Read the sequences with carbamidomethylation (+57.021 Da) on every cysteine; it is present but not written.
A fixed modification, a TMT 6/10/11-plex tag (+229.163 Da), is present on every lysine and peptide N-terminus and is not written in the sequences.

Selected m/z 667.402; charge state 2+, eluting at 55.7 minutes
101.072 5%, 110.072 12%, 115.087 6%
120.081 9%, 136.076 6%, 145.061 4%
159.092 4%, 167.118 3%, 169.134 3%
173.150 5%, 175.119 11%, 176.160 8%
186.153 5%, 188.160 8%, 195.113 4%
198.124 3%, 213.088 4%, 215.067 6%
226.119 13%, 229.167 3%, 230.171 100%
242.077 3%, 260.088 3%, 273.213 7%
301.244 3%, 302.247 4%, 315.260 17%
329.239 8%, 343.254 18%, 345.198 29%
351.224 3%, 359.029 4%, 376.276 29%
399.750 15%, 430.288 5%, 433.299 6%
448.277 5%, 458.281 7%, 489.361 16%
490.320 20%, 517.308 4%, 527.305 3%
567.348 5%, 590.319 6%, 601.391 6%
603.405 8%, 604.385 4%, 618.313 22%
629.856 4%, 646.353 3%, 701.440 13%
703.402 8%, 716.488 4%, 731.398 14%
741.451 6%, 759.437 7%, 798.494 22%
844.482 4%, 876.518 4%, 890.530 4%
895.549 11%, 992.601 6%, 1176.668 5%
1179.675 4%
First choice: DICLIGGK
ID confidence: near certain
Could also be: none in contention
PTMs: only the fixed ones
Chemical formula: C53[13C]8H106N12[15N]2O16S
Calculated monoisotopic mass: 1332.7841 Da
Explained intensity: 44%
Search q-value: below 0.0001
From protein: von Willebrand factor A domain-containing protein 8 (Vwa8, Q8CC88)
Protein positions: 441-448
Taxon: Mus musculus
Neutral mass: 1332.789 Da
Fragment annotation: 230.171 -> intact tag | 345.198 -> b1+ | 376.276 -> y1+ | 430.288 -> a2+ | 433.299 -> y2+ | 458.281 -> b2+ | 490.320 -> y3+ | 590.319 -> a3+ | 603.405 -> y4+ | 618.313 -> b3+ | 703.402 -> a4+ | 716.488 -> y5+ | 731.398 -> b4+ | 844.482 -> b5+ | 876.518 -> y6+

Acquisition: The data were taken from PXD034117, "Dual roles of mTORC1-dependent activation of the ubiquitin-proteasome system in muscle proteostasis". Source species: Mus musculus. Recorded for this sample: material: skeletal muscle. enzyme=trypsin. Instrument | Q Exactive HF.